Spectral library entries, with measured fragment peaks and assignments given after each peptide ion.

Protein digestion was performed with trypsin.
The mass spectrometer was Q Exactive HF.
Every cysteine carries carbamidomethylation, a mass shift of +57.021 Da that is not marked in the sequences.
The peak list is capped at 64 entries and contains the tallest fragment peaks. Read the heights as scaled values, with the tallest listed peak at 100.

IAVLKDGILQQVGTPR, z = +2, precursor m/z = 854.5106
185.128; 28.9 <b2>
239.175; 5.5
242.185; 21.8 <int LK>
272.170; 5.4 <y2>
284.196; 66.6 <b3>
369.285; 5.4 <a4>
397.280; 8.7 <b4>
430.241; 5.3 <y4>
640.401; 10.5 <b6>
656.371; 16.8 <y12²⁺>
657.366; 2.5 <y6>
712.913; 12.6 <y13²⁺>
898.509; 11.8 <y8>
1068.611; 31.4 <y10>
1183.641; 100.0 <y11>
1311.734; 29.6 <y12>
1424.806; 2.4 <y13>
Probability: 0.99